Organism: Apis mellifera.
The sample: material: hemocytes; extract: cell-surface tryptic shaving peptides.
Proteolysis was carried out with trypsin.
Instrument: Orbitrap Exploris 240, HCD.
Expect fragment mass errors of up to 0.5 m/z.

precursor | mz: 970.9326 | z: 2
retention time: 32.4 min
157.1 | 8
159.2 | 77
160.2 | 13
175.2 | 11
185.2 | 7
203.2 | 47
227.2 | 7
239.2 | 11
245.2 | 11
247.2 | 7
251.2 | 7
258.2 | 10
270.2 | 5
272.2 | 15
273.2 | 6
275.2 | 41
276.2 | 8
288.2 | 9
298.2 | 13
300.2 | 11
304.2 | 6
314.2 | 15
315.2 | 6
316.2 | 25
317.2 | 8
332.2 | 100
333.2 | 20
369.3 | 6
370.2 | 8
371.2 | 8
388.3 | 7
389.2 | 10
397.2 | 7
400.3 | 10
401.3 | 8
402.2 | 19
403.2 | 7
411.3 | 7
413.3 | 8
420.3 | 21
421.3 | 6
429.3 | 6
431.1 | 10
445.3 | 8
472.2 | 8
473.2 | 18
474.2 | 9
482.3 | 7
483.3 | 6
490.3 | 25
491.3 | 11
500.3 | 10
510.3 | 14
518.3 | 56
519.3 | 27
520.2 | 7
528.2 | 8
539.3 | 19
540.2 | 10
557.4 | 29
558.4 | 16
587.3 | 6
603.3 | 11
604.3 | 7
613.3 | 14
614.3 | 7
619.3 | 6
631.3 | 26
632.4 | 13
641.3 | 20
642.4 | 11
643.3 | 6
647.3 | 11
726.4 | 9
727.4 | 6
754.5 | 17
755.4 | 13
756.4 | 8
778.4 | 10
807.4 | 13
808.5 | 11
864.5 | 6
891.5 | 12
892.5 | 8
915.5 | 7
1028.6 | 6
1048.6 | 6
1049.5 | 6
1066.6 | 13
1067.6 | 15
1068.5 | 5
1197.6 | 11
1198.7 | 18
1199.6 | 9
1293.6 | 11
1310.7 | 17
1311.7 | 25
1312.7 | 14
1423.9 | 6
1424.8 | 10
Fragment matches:
| m/z | ion |
|---|---|
| 332.2 | b3 |
| 159.2 | immonium W |
| 518.3 | b4 |
| 203.2 | b2 |
| 557.4 | y4 |
| 631.3 | b5 |
| 490.3 | a4 or y8^2 |
| 420.3 | y3 |
| 539.3 | y4-H2O |
| 1310.7 | y11 |
| 314.2 | b3-H2O |
| 613.3 | b5-H2O |
| 632.4 | b5 13C |
| 807.4 | y6 |
| 1066.6 | y9 |
| 175.2 | a2 |
| 603.3 | a5 |
| 1197.6 | y10 |
| 500.3 | b4-H2O |
| 726.4 | b6-H2O |
| 185.2 | b2-H2O |
| 421.3 | y3 13C |
| 1423.9 | y12 |
| 1048.6 | y9-H2O |
| 304.2 | a3 |
Best hit: SDEWILMSGDHIHHTY (secure, 99%)
PTMs: none | Mass error: -0.8 ppm | Share of listed intensity explained: 41% | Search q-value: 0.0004 | Protein match: Larval-specific very high density lipoprotein precursor (726182, A0A7M6UWP8) | Protein positions: 1369-1384 | Organism: Apis mellifera | Precursor neutral mass: 1939.851 Da | Peptide ends: one end was not made by the enzyme | Residues whose order the peaks leave open: S1-D2, S8-D10, H11-I12, H14-Y16